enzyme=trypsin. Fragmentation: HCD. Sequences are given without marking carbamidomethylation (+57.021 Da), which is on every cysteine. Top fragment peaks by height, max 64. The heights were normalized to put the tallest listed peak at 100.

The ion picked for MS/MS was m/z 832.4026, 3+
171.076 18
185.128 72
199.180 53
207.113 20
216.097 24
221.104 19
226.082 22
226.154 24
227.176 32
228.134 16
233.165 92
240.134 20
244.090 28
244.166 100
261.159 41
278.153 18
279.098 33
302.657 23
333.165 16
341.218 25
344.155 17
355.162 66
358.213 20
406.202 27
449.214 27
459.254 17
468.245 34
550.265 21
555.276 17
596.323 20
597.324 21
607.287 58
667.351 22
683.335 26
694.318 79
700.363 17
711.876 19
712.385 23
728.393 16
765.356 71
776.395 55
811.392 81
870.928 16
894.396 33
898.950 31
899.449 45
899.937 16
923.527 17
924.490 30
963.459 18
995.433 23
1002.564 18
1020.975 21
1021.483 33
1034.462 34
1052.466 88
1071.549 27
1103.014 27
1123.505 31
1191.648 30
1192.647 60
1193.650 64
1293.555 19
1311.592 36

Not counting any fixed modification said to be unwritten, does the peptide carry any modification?
Nope.

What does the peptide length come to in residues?
Length: 25 residues.

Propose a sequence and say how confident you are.
IFPAADLSQQISTAGTEASGTGNMK
Confidence in the match: 90%

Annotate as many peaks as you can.
216.097  internal ASG
233.165  a2
240.134  internal PAA
261.159  b2
278.153  y2
344.155  internal SQQ
355.162  internal PAAD
358.213  b3
449.214  y4
468.245  internal PAADL
550.265  y5
555.276  internal PAADLS
607.287  y6
694.318  y7
728.393  b7
765.356  y8
894.396  y9
1034.462  y11-H2O
1052.466  y11
1071.549  b10
1123.505  y12
1311.592  y14

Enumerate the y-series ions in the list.
y2, y4, y5, y6, y7, y8, y9, y11, y12 and y14.